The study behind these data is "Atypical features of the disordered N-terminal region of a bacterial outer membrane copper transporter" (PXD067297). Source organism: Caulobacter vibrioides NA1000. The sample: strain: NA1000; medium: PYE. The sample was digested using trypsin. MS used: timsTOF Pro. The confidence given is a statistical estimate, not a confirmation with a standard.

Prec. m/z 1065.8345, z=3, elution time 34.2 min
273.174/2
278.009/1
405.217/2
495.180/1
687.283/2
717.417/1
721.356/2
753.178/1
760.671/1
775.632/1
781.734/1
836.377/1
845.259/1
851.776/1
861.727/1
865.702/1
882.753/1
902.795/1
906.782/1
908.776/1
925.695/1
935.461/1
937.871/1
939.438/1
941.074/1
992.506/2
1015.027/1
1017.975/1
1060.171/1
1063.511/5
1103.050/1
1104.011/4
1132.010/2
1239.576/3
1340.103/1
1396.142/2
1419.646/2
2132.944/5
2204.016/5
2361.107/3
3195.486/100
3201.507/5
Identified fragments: 721.356 (y_6) | 836.377 (y_7 +D) | 935.461 (y_8 +V) | 1063.511 (y_10 +AG) | 1396.142 (y_27^2+) | 405.217 (b_4) | 2132.944 (b_21) | 2204.016 (b_22 +A) | 1060.171 (parent-NH3^3+) | 3195.486 (parent)
Peptide: VSFAGGGSTSPQDYKDVTTYAAGVDYQASPR
Confidence: 0.60